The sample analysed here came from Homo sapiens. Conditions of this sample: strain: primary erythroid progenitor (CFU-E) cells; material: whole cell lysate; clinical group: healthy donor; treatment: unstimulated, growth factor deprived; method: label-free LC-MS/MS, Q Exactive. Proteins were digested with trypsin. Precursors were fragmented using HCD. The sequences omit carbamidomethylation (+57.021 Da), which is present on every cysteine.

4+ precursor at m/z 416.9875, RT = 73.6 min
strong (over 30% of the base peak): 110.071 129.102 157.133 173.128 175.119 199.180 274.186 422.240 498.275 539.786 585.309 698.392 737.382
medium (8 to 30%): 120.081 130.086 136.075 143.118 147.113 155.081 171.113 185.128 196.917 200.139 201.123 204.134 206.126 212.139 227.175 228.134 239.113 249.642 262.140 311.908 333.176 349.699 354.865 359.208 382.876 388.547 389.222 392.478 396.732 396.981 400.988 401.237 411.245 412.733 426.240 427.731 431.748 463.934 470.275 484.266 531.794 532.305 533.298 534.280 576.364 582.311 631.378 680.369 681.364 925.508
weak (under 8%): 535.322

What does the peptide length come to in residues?
Its length is 14 residues.

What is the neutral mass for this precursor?
It is 1663.921 Da, since (m/z − 1.00728) × 4 gives that value.

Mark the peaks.
m/z 175.119: y1 +R
m/z 274.186: y2 +V
m/z 411.245: y3 +H
m/z 206.126: y3²⁺
m/z 498.275: y4 +S
m/z 249.642: y4²⁺
m/z 585.309: y5 +S
m/z 698.392: y6 +L
m/z 349.699: y6²⁺
m/z 925.508: y8 +NL
m/z 531.794: y9²⁺ +H
m/z 354.865: y9³⁺
m/z 582.311: y10²⁺ +T
m/z 388.547: y10³⁺
m/z 426.240: y11³⁺ +L
m/z 463.934: y12³⁺ +L
m/z 389.222: b3 +M[Oxidation]KL
m/z 427.731: b7²⁺
m/z 484.266: b8²⁺ +L
m/z 681.364: y6-NH3
m/z 212.139: b2-CH4SO
m/z 532.305: b9-NH3²⁺
m/z 400.988: precursor-CH4SO⁴⁺
m/z 412.733: precursor-NH3⁴⁺
m/z 401.237: int LLSS
m/z 110.071: immonium H

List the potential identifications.
M[Oxidation]KLLTHNLLSSHVR
Certainty: very high
Lower-ranked matches: none

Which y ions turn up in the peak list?
y1, y2, y3, y4, y5, y6, y8, y9, y10, y11 and y12.

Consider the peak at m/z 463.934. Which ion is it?
Ion: y12³⁺. m/z: 463.934. Corresponds to the last 12 residues (LLTHNLLSSHVR), charge 3+.

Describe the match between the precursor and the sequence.
Error +1.0 ppm vs. calculated m/z 416.9871.